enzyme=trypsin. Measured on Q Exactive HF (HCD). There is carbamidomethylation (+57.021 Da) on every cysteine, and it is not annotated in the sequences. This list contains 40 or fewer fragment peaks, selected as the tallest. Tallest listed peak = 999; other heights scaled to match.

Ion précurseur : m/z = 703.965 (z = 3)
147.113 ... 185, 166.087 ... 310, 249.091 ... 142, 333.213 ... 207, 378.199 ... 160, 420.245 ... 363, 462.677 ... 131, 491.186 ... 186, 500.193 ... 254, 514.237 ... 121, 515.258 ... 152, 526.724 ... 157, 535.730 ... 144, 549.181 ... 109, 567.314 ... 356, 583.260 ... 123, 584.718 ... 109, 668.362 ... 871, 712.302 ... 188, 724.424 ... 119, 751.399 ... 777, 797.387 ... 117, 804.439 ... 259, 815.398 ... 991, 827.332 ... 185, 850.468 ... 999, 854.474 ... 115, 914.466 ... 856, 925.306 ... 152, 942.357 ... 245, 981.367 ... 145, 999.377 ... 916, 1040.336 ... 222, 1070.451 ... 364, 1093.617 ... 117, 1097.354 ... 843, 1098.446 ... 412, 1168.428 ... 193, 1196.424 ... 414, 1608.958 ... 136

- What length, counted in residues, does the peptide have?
  The peptide is 19 residues long.

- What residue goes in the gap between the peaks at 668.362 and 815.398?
  Gap 147.036: methionine (M) with oxidation, residue mass 147.035.

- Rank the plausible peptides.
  {"AGDRNS[+79.9663]EDDGVVM[+15.9949]TFSSVK": "99%"}

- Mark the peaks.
  850.47 [y8-CH4SO+] | 815.40 [y7+] | 999.38 [b10-H3PO4+] | 668.36 [y6+] | 914.47 [y8+] | 1097.35 [b10+] | 751.40 [y7-CH4SO+] | 1196.42 [b11+] | 1098.45 [b11-H3PO4+] | 420.25 [y4+] | 567.31 [y5+] | 500.19 [b10-H3PO4++] | 942.36 [b9-H3PO4+] | 1040.34 [b9+] | 333.21 [y3+] | 1168.43 [a11+] | 712.30 [b7-H3PO4+] | 147.11 [y1+] | 827.33 [b8-H3PO4+] | 925.31 [b8+] | 249.09 [internal-M[+15.9949]T] | 583.26 [b6-H3PO4+] | 514.24 [b5+] | 797.39 [y7-H2O+] | 549.18 [b10++]

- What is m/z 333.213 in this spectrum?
  At m/z 333.213 the ion is y3+, which denotes the last 3 residues (SVK), charge 1+.